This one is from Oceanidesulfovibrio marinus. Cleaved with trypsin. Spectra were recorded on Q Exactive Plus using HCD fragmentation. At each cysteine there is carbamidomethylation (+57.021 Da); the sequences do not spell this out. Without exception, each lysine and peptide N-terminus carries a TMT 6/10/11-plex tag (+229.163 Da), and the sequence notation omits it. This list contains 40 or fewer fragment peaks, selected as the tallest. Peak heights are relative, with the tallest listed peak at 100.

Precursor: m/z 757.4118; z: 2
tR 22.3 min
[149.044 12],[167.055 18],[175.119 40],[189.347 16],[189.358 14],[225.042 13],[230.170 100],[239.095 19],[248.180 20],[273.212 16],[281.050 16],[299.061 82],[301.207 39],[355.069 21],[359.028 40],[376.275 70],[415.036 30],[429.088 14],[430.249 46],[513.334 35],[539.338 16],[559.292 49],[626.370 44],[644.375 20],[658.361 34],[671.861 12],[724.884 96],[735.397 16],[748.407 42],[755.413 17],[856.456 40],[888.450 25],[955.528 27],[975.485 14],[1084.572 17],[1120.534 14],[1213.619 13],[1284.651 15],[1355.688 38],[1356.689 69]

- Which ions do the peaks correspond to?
  y1 +K (376.275); y2 +Y (539.338); y3 +S (626.370); y4 +E (755.413); y5 +T (856.456); y6 +V (955.528); y7 +E (1084.572); y8 +E (1213.619); b1 +A (301.207); b2 +E (430.249); b3 +E (559.292); b4 +V (658.361); b6 +TE (888.450); b7 +S (975.485); b8-H2O (1120.534); a1 (273.212); precursor-H2O 2+ (748.407); whole tag (230.170)

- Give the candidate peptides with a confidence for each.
  AEEVTESYK (99%)

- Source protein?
  Uncharacterized protein (E8L03_20305, A0ABX6NLV5), residues 70 to 78; the same sequence is also encoded elsewhere (other genes: 1).